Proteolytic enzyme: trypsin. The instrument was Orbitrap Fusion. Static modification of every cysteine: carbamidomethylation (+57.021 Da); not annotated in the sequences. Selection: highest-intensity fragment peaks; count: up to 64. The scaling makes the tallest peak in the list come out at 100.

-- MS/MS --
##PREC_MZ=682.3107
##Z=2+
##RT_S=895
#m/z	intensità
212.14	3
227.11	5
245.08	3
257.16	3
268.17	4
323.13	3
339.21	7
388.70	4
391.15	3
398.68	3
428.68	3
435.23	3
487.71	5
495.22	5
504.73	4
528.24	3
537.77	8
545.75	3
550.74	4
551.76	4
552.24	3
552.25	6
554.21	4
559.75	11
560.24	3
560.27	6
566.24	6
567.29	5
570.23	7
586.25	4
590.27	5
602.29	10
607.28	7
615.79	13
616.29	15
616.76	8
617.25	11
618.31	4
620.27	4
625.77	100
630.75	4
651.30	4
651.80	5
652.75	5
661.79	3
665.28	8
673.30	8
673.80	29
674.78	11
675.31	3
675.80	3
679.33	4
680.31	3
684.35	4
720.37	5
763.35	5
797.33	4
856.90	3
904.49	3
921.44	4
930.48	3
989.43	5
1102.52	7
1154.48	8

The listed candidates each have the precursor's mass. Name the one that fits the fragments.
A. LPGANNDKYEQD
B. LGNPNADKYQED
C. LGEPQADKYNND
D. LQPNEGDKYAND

A; LPGANNDKYEQD. Compare the matched b and y ions: 10 for A, 6 for B, 2 for C and 3 for D.

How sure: very strong, 99%
Fragment ions: y11^2 625.77 | parent-17^2 673.80 | b11^2 iso1 616.29 | b11^2 615.79 | y11-17^2 617.25 | y11-18^2 616.76 | b7-17 665.28 | parent-18^2 673.30 | b11-17^2 607.28 | b10 1102.52 | b4 339.21 | b6 567.29 | b10^2 551.76 | y4 554.21 | b3 268.17 | y6 797.33 | y2-17 245.08 | y3 391.15 | b5-18 435.23